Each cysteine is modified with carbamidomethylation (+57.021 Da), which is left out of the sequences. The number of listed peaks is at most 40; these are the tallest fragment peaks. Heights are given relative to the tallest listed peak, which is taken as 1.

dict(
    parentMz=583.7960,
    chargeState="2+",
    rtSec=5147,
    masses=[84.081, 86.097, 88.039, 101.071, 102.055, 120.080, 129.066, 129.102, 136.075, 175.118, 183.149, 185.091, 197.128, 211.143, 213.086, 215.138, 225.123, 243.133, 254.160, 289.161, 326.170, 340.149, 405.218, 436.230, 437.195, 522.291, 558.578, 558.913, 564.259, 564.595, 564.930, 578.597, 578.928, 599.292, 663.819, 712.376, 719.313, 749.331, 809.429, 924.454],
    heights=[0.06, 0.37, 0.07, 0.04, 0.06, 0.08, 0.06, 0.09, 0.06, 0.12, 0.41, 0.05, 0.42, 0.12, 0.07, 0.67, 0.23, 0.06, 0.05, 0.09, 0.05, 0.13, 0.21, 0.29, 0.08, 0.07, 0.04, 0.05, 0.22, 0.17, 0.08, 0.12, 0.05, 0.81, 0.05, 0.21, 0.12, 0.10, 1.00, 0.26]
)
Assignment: EIDPIYFNR (99%)
Mods: none | Formula: C54H79N13O16 | Precursor error: +0.6 ppm | Organism: Bacillus atrophaeus | Order taken from the database: E1-I2
Identified fragments:
175.118,y1
289.161,y2
436.230,y3
599.292,y4
712.376,y5
809.429,y6
405.218,y6^2
924.454,y7
243.133,b2
225.123,b2-H2O
340.149,b3-H2O
102.055,a1
215.138,a2
183.149,internal PI-CO
185.091,internal DP-CO
211.143,internal PI
213.086,internal DP
326.170,internal IDP
86.097,imm(L/I)
88.039,imm(D)
120.080,imm(F)
136.075,imm(Y)

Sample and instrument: The sample is from Bacillus atrophaeus ATCC 9372. Sample details: strain: ATCC 9372; material: spores; extract: SDS-PAGE single band, trypsin digest. Protease for the digest: trypsin. Spectra from Q Exactive HF.